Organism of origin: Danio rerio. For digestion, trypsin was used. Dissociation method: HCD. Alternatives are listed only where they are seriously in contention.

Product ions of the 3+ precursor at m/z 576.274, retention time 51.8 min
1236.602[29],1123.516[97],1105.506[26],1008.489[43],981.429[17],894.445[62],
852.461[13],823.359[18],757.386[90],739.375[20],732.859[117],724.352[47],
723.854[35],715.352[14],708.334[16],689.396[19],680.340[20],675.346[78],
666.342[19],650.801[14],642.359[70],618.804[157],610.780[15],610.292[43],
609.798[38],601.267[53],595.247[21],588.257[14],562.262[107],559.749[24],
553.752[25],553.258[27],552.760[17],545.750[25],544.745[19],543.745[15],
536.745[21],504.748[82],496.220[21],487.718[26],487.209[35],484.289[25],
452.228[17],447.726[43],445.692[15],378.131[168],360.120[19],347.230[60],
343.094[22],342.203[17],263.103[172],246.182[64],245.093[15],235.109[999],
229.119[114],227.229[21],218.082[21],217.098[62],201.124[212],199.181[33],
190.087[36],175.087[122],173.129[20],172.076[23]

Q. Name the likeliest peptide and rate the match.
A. DFDIIDNHDGTHTVK
Reliability: firm, 99%

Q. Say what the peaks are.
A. 173.13 int. TV-CO, 201.12 int. TV, 229.12 int. DI, 235.11 a2, 245.09 b2-H2O, 246.18 y2, 263.10 b2, 342.20 int. DII, 347.23 y3, 360.12 b3-H2O, 378.13 b3, 447.73 y8++, 484.29 y4, 504.75 y9++, 553.26 y10-H2O++, 553.75 y10-NH3++, 562.26 y10++, 609.80 y11-H2O++, 610.29 y11-NH3++, 618.80 y11++, 642.36 y6, 666.34 y12-H2O++, 675.35 y12++, 723.85 y13-H2O++, 724.35 y13-NH3++, 732.86 y13++, 739.38 y7-H2O, 757.39 y7, 894.45 y8, 1008.49 y9, 1105.51 y10-H2O, 1123.52 y10, 1236.60 y11